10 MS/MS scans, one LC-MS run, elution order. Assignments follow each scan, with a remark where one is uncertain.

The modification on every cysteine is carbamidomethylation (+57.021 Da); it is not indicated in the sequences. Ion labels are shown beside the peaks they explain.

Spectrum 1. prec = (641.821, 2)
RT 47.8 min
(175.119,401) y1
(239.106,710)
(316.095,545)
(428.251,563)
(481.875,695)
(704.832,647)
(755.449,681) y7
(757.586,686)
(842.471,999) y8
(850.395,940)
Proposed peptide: SDTHSAAELPVR, moderate, 70%; anything else, very low, 30%

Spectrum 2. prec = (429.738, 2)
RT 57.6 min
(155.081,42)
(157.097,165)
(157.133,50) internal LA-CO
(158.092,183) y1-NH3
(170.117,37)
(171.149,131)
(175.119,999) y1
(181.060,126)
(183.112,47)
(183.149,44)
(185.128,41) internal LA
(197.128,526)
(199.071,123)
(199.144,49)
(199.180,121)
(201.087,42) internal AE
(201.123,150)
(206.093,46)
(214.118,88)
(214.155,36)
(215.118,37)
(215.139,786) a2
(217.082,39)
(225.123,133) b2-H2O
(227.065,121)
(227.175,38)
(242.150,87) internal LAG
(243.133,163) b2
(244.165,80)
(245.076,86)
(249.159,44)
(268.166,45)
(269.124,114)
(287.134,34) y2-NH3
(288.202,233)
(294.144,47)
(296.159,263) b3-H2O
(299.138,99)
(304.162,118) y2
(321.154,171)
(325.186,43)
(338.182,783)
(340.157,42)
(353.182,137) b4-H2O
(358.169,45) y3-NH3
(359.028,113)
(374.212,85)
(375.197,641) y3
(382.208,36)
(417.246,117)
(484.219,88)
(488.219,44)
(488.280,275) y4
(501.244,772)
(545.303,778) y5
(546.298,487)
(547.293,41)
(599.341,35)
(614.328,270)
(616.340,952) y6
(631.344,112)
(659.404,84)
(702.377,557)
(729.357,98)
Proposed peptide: ELAGLAER, high, 95%
Matched intensity: 46% | Backbone bonds with an ion: 6 of 7

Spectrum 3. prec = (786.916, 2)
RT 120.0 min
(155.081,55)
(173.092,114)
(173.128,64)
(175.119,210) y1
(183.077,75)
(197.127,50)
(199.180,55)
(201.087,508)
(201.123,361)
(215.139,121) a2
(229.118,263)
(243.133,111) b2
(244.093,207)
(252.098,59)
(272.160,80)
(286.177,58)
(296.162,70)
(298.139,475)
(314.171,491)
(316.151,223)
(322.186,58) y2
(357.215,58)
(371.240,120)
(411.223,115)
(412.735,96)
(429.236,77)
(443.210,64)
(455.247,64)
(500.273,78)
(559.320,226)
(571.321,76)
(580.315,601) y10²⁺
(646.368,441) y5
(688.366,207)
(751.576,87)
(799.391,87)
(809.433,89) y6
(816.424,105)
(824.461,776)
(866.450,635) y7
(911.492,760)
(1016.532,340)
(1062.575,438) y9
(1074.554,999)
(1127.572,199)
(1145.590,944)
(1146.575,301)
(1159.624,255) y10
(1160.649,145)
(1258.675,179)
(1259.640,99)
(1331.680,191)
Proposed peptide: LENGPPVGYPVQFR, high, 90%; EALLESLQEGQQVK at M+1, very low, 5%
Matched intensity: 24% | Backbone bonds with an ion: 8 of 13
Likely also present: DLSLAYSPGVAEPVR (2+), giving 229.118 b2, 316.151 b3, 371.240 y3, 429.236 b4, 500.273 b5, 571.321 y5, 824.461 y8, 911.492 y9, 1074.554 y10, 1145.590 y11, 1258.675 y12

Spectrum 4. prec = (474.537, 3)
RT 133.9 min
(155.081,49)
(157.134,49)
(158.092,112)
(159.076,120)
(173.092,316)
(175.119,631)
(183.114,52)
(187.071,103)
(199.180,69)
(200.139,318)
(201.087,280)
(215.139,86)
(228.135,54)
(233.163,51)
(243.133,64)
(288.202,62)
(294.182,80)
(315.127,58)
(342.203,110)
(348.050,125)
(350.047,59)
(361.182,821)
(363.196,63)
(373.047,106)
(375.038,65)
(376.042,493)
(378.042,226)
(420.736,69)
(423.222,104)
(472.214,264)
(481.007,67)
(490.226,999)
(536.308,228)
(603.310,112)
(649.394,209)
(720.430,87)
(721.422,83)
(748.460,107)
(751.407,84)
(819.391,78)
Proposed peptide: not identified

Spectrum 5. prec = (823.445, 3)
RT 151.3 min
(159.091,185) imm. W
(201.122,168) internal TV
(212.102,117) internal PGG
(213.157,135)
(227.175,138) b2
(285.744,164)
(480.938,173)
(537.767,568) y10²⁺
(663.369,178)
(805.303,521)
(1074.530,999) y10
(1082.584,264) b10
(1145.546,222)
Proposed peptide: ILRPGMTVVDLGAAPGGWSQVTSR, low, 60%; anything else, low, 40%

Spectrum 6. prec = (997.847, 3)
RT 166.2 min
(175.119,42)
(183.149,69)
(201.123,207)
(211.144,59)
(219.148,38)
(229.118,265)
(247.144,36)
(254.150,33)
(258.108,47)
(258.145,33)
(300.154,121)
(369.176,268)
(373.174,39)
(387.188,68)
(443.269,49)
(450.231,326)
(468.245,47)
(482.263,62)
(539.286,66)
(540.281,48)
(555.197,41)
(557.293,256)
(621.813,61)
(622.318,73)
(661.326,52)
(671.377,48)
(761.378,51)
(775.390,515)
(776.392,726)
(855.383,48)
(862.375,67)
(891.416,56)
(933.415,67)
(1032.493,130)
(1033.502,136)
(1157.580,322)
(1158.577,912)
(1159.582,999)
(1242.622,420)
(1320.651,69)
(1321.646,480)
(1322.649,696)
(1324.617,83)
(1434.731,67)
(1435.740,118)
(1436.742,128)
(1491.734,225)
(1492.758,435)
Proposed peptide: none found

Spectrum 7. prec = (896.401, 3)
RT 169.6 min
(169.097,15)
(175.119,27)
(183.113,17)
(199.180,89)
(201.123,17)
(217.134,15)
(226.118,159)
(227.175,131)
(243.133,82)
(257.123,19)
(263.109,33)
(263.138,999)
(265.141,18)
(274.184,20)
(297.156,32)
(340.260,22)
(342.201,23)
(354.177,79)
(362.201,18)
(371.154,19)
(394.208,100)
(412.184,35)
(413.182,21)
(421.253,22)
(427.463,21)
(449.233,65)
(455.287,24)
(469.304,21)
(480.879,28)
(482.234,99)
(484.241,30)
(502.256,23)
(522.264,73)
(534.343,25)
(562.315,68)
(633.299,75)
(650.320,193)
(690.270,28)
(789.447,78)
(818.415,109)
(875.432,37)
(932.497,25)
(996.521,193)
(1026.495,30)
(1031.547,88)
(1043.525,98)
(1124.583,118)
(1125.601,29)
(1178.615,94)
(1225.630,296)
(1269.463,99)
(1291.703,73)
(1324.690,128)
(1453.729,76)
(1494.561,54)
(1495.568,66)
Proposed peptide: no confident match

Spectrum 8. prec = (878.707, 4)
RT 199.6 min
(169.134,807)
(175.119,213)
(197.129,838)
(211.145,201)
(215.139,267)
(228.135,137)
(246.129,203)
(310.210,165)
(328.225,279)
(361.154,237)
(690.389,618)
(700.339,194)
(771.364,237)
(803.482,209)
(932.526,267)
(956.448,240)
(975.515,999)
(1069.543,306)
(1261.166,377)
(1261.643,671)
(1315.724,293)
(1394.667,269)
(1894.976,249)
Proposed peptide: not identified

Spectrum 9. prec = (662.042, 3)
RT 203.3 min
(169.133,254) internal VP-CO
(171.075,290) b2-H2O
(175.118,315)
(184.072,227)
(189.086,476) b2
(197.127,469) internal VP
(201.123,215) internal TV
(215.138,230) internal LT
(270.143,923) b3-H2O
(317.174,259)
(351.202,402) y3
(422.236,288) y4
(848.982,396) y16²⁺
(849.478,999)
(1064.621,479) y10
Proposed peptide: STVPVVEHALTILTTAFGK, high, 90%
Matched intensity: 71% | Backbone bonds with an ion: 5 of 18

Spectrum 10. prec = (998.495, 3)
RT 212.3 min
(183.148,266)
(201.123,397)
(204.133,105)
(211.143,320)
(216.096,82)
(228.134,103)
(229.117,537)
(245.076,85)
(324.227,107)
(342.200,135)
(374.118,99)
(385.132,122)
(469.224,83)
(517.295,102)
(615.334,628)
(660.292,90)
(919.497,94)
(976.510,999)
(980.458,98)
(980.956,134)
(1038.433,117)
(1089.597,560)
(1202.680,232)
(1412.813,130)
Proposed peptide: unidentified

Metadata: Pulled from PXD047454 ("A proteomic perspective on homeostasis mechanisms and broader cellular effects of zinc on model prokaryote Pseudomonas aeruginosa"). The sample was taken from Pseudomonas aeruginosa PAO1. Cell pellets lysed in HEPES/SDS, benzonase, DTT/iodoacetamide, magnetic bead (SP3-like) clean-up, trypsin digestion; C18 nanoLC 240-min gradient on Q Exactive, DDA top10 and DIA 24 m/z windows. Conditions of this sample: material: cells; medium: M9 minimal medium; time: 16 h (mid-log phase). Protease for the digest: trypsin. Spectrometer: Q Exactive.